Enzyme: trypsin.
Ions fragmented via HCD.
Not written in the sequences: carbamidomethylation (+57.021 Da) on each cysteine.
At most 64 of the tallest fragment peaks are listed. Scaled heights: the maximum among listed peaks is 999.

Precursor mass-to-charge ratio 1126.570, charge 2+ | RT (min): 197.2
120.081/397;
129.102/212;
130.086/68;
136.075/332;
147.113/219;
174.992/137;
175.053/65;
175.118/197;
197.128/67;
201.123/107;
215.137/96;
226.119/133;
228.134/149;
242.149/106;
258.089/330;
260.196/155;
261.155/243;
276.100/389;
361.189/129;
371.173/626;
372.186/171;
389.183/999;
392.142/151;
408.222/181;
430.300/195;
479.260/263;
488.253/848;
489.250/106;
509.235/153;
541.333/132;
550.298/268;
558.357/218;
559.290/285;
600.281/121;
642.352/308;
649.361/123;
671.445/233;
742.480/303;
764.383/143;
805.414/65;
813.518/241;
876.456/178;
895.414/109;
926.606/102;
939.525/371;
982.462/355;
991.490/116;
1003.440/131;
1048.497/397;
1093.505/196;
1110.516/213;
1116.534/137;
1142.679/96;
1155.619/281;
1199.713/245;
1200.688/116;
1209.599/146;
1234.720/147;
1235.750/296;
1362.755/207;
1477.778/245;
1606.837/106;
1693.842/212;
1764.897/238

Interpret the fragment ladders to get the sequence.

The precursor sits at m/z 1126.570 with charge 2+, so the neutral mass is 2251.125 Da.

y ions, from the C-terminus, starting at water plus a proton (19.018):
y1 147.113: +128.095 = K
y2 260.196: +113.083 = L/I
y4 430.300: +170.104 = a gap that fits A + V, or G + L/I (order open)
y5 558.357: +128.057 = Q
y6 671.445: +113.088 = L/I
y7 742.480: +71.035 = A
y8 813.518: +71.038 = A
y9 926.606: +113.088 = L/I
y11 1142.679: +216.073 = a gap that fits D + T, or E + S (order open)
y12 1199.713: +57.034 = G
y ion 1606.837: +407.124 = an unresolved gap
y ion 1764.897: +158.060 = a gap that fits A + S, or G + T (order open)
The gap from the last y ion to the whole peptide (MH+) is 487.24, which corresponds to an unresolved gap

Starting from a proton (1.007), the b series reads from the N-terminus:
b ion 175.053: +174.046 = possibly S + S
b ion 276.100: +101.047 = T
b ion 389.183: +113.083 = L/I
b ion 488.253: +99.070 = V
b ion 559.290: +71.037 = A

From b 559.290, y 1606.837 and the neutral mass: 87.01 = S

Sequence with mass gaps: [174.046 Da]TLVAS[407.124 Da]G[216.073 Da]LAALQ[170.104 Da]LK. Leu and Ile weigh the same, so both are written L.

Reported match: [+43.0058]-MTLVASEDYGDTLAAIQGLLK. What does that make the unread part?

174.046 Da is [+43.0058]-M, whose residues add up to 174.046.
407.124 Da is EDY, whose residues add up to 407.133.
216.073 Da is DT, whose residues add up to 216.075.
170.104 Da is GL, whose residues add up to 170.106.
Whole peptide: calculated 2251.141 Da, measured 2251.125.

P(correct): 99%
Ions assigned: y1-H2O (129.102) | y1-NH3 (130.086) | immonium Y (136.075) | y1 (147.113) | b1 (175.053) | internal TL-H2O (197.128) | internal TL (215.137) | internal IQ (242.149) | b2-H2O (258.089) | y2 (260.196) | b2 (276.100) | a3 (361.189) | b3-H2O (371.173) | b3 (389.183) | y4 (430.300) | b4 (488.253) | y5-NH3 (541.333) | y5 (558.357) | b5 (559.290) | y6 (671.445) | y7 (742.480) | y8 (813.518) | y9 (926.606) | y11 (1142.679) | y12 (1199.713) | y13 (1362.755) | y14 (1477.778) | y15 (1606.837) | y16 (1693.842) | y17 (1764.897)